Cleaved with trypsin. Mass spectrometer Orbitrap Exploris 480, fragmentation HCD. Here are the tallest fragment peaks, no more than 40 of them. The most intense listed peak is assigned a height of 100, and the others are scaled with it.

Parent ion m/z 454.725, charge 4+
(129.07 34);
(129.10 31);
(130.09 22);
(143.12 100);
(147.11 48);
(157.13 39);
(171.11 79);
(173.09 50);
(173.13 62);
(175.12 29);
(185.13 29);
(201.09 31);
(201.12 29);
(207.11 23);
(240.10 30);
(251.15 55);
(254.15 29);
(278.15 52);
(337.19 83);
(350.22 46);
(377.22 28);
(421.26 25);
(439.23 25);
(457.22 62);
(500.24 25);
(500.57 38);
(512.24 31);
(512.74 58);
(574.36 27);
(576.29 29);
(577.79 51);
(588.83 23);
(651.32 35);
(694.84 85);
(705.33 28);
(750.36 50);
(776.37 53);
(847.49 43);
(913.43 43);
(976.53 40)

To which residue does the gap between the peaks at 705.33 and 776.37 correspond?
For a gap of 71.04, the match is alanine (A), with residue mass 71.04.

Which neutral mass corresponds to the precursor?
Evaluating 4 × (m/z − 1.00728) gives 1814.871 Da.

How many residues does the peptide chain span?
Length: 15 residues.

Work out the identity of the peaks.
175.12 y1 +R, 439.23 y3 +YT, 576.29 y4 +H, 705.33 y5 +E, 776.37 y6 +A, 913.43 y7 +H, 457.22 y7^2+, 577.79 y9^2+ +LQ, 651.32 y10^2+ +F, 694.84 y11^2+ +S, 171.11 b2 +VA, 512.74 y8-NH3^2+, 750.36 y12-NH3^2+, 143.12 a2, 173.09 internal AE-CO, 201.09 internal AE

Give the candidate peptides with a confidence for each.
VAEQSFLQHAEHYTR [firm, 99%]